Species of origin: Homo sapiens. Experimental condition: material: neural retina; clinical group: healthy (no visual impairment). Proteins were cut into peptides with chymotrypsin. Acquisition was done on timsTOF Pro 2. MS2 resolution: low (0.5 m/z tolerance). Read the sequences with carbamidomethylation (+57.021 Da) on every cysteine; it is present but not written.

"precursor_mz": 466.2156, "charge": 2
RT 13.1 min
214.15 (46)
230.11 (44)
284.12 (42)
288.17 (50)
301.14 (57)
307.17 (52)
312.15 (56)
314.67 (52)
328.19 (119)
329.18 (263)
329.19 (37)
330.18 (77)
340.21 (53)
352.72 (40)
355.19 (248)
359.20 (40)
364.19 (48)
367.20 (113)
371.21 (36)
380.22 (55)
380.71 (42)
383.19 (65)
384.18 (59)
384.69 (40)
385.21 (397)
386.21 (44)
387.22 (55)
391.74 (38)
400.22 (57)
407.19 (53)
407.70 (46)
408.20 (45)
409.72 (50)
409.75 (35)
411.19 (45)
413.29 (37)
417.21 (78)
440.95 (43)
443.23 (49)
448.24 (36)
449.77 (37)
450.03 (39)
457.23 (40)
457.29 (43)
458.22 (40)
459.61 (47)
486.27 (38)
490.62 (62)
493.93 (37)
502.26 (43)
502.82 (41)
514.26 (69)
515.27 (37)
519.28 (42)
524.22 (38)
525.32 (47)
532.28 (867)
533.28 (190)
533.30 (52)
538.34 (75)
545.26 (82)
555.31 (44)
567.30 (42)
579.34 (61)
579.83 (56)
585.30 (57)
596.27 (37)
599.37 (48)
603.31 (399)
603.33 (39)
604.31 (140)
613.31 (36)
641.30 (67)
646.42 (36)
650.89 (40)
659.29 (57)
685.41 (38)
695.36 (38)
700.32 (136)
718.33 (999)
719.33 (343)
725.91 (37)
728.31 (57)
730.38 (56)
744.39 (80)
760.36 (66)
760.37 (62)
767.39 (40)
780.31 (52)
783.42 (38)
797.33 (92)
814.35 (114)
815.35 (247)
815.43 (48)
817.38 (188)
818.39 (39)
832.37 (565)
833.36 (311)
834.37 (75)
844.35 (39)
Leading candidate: VNDAFGTAH
ID confidence: very high
Not ruled out: none found
Modifications: none
Theoretical neutral mass: 930.4195 Da
Error: -3.1 ppm
Explained intensity: 58%
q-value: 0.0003
Observed mass: 930.417 Da
Termini: one end was not made by the enzyme
Order taken from the database: T7-H9
Peaks accounted for: 214.15 = b2, 301.14 = a3, 312.15 = b3-NH3, 328.19 = y3, 329.18 = b3, 367.20 = y4-H2O, 383.19 = b4-NH3, 385.21 = y4, 386.21 = y4 iso1, 400.22 = b4, 514.26 = y5-H2O, 532.28 = y5, 533.28 = y5 iso1, 585.30 = y6-H2O, 603.31 = y6, 604.31 = b6, 700.32 = y7-H2O, 718.33 = y7, 719.33 = y7 iso1, 814.35 = y8-H2O, 815.35 = y8-NH3, 832.37 = y8, 833.36 = y8 iso1